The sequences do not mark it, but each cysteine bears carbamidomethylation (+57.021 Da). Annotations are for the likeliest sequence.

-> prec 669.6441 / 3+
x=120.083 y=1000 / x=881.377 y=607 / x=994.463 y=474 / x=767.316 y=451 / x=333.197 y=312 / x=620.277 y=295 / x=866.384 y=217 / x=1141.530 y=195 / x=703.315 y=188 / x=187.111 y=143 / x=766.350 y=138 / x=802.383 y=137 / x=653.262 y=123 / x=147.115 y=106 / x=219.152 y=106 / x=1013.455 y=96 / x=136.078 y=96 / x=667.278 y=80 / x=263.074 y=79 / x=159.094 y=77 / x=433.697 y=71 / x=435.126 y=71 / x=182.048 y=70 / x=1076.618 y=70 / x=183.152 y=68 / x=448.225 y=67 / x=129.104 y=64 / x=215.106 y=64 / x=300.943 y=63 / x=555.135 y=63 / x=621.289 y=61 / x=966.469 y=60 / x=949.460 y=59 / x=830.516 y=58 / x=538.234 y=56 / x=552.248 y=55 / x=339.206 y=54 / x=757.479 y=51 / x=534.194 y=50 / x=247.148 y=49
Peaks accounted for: imm. F = 120.083, b(8) = 881.377, b(9) = 994.463, y(6) = 767.316, y(2) = 333.197, y(5) = 620.277, y(7) = 866.384, b(10) = 1141.530, y(6)-CH4SO = 703.315, a(2) = 187.111, b(7) = 766.350, y(7)-CH4SO = 802.383, b(6) = 653.262, y(1) = 147.115, FV-CO internal = 219.152, y(8) = 1013.455, imm. W = 159.094, y(7)²⁺ = 433.697, M(ox)GDD internal = 435.126, y(3) = 448.225, y(1)-H2O = 129.104, b(2) = 215.106, y(10)²⁺ = 621.289, a(9) = 966.469, y(8)-CH4SO = 949.460, b(5) = 538.234, FV internal = 247.148
Top candidate: DVDAHDIDIFVM(ox)GDDWK (confidence 0.99)
Error: +18.8 ppm | Backbone bonds with an ion: 12 of 16 | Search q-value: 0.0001 | Source protein: Glycerol-3-phosphate cytidylyltransferase (tagD, A0A1D2L505) | Residues: 80-96 | Taxon: Brochothrix thermosphacta

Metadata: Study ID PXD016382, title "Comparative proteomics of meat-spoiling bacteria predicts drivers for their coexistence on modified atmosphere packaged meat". Sample details: material: bacterial cells; medium: meat simulation medium; time: exponential growth phase. Proteins were proteolysed with trypsin. Which instrument and fragmentation? Q Exactive HF-X and HCD.